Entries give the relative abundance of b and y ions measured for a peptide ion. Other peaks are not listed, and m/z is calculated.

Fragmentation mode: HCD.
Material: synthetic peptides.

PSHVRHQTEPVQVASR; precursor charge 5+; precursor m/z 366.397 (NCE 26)
167.098 (I=2) "y3++"
175.119 (I=18) "y1"
185.092 (I=2) "b2"
216.632 (I=2) "y4++"
262.151 (I=33) "y2"
281.484 (I=2) "b7+++"
289.164 (I=1) "b5++"
315.167 (I=8) "b8+++"
322.151 (I=1) "b3"
333.188 (I=89) "y3"
357.693 (I=7) "b6++"
358.181 (I=39) "b9+++"
390.532 (I=100) "b10+++"
421.219 (I=2) "b4"
421.723 (I=8) "b7++"
423.555 (I=2) "b11+++"
432.257 (I=57) "y4"
466.241 (I=2) "b12+++"
472.246 (I=10) "b8++"
536.768 (I=90) "b9++"
560.315 (I=5) "y5"
585.294 (I=66) "b10++"
626.326 (I=3) "y11++"
634.828 (I=28) "b11++"
698.858 (I=3) "b12++"
714.379 (I=2) "b6"
1072.528 (I=2) "b9"

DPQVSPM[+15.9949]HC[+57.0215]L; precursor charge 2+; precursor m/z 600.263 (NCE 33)
132.102 (I=5) "y1"
213.087 (I=34) "b2"
292.133 (I=27) "y2"
337.143 (I=18) "y5++"
341.146 (I=100) "b3"
380.659 (I=8) "y6++"
429.191 (I=73) "y3"
430.194 (I=11) "y7++"
440.214 (I=41) "b4"
454.700 (I=2) "b8++"
494.223 (I=2) "y8++"
527.246 (I=16) "b5"
534.716 (I=3) "b9++"
542.749 (I=20) "y9++"
576.227 (I=15) "y4"
624.299 (I=1) "b6"
673.280 (I=71) "y5"
760.312 (I=88) "y6"
859.380 (I=29) "y7"
908.393 (I=2) "b8"
987.439 (I=5) "y8"

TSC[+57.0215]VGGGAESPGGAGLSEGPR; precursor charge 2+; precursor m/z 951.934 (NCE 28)
175.119 (I=1) "y1"
189.087 (I=3) "b2"
272.172 (I=3) "y2"
329.193 (I=17) "y3"
349.118 (I=20) "b3"
448.186 (I=10) "b4"
458.236 (I=5) "y4"
499.257 (I=1) "y11++"
505.208 (I=4) "b5"
542.773 (I=2) "y12++"
545.268 (I=13) "y5"
562.229 (I=2) "b6"
619.250 (I=3) "b7"
658.352 (I=3) "y6"
690.288 (I=9) "b8"
699.834 (I=1) "y16++"
715.373 (I=16) "y7"
728.345 (I=6) "y17++"
777.879 (I=8) "y18++"
786.410 (I=5) "y8"
819.330 (I=9) "b9"
843.432 (I=7) "y9"
857.894 (I=9) "y19++"
900.453 (I=8) "y10"
906.362 (I=12) "b10"
997.506 (I=100) "y11"
1060.436 (I=1) "b12"
1084.538 (I=49) "y12"
1188.495 (I=3) "b14"
1213.581 (I=27) "y13"
1245.516 (I=1) "b15"
1284.618 (I=12) "y14"
1341.639 (I=13) "y15"
1358.600 (I=1) "b16"
1398.661 (I=19) "y16"
1455.682 (I=54) "y17"
1554.751 (I=9) "y18"
1574.675 (I=1) "b18"

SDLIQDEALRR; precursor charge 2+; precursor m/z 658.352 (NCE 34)
175.119 (I=98) "y1"
203.066 (I=28) "b2"
316.150 (I=100) "b3"
322.696 (I=35) "y5++"
331.220 (I=3) "y2"
380.209 (I=3) "y6++"
429.234 (I=8) "b4"
500.780 (I=3) "y8++"
515.341 (I=11) "y4"
557.322 (I=18) "y9++"
644.384 (I=22) "y5"
759.411 (I=3) "y6"
887.469 (I=3) "y7"

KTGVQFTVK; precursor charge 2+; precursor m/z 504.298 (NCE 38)
147.113 (I=98) "y1"
230.150 (I=12) "b2"
246.181 (I=41) "y2"
257.653 (I=6) "b5++"
287.171 (I=3) "b3"
347.229 (I=47) "y3"
381.711 (I=3) "b7++"
440.250 (I=6) "y8++"
494.297 (I=53) "y4"
514.298 (I=24) "b5"
622.356 (I=33) "y5"
661.367 (I=17) "b6"
721.424 (I=11) "y6"
762.414 (I=16) "b7"
778.446 (I=82) "y7"
861.483 (I=22) "b8"
879.493 (I=100) "y8"

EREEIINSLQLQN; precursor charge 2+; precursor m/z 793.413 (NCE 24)
133.061 (I=7) "y1"
261.119 (I=63) "y2"
286.151 (I=3) "b2"
374.203 (I=45) "y3"
415.194 (I=3) "b3"
442.727 (I=2) "b7++"
486.243 (I=15) "b8++"
502.262 (I=28) "y4"
542.785 (I=11) "b9++"
544.236 (I=12) "b4"
606.815 (I=54) "b10++"
615.346 (I=6) "y5"
657.320 (I=40) "b5"
663.357 (I=41) "b11++"
702.378 (I=8) "y6"
727.386 (I=17) "b12++"
770.404 (I=62) "b6"
816.421 (I=15) "y7"
884.447 (I=36) "b7"
929.505 (I=10) "y8"
971.479 (I=27) "b8"
1084.563 (I=69) "b9"
1212.622 (I=100) "b10"
1325.706 (I=73) "b11"
1453.765 (I=5) "b12"

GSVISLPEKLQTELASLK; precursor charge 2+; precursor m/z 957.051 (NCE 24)
147.113 (I=6) "y1"
244.129 (I=10) "b3"
260.197 (I=9) "y2"
347.229 (I=11) "y3"
418.266 (I=9) "y4"
444.245 (I=14) "b5"
531.350 (I=7) "y5"
557.329 (I=24) "b6"
678.890 (I=22) "y12++"
735.432 (I=11) "y13++"
748.422 (I=17) "b14++"
778.948 (I=22) "y14++"
835.490 (I=13) "y15++"
1356.773 (I=100) "y12"
1556.889 (I=17) "y14"
1566.874 (I=9) "b15"
1653.906 (I=6) "b16"

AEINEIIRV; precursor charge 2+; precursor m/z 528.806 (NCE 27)
118.086 (I=2) "y1"
201.087 (I=75) "b2"
274.187 (I=25) "y2"
314.171 (I=12) "b3"
372.224 (I=3) "y6++"
387.271 (I=31) "y3"
428.214 (I=5) "b4"
428.766 (I=25) "y7++"
470.267 (I=8) "b8++"
493.287 (I=2) "y8++"
500.355 (I=36) "y4"
557.257 (I=9) "b5"
629.398 (I=38) "y5"
670.341 (I=4) "b6"
743.441 (I=100) "y6"
783.425 (I=1) "b7"
856.525 (I=61) "y7"
939.526 (I=1) "b8"
985.568 (I=2) "y8"

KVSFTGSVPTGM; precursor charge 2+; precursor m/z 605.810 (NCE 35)
150.058 (I=37) "y1"
207.080 (I=35) "y2"
228.171 (I=3) "b2"
308.127 (I=25) "y3"
315.203 (I=4) "b3"
405.180 (I=100) "y4"
462.271 (I=3) "b4"
504.249 (I=4) "y5"
563.319 (I=3) "b5"
620.340 (I=4) "b6"
707.372 (I=17) "b7"
806.441 (I=51) "b8"
903.493 (I=2) "b9"
1004.541 (I=6) "b10"
1061.563 (I=2) "b11"

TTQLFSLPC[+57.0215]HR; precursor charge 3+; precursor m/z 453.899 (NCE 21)
203.103 (I=49) "b2"
285.134 (I=49) "y4++"
341.676 (I=13) "y5++"
385.192 (I=12) "y6++"
444.245 (I=17) "b4"
458.727 (I=28) "y7++"
515.269 (I=37) "y8++"
569.261 (I=100) "y4"
579.298 (I=69) "y9++"
629.822 (I=34) "y10++"
769.377 (I=15) "y6"
916.446 (I=22) "y7"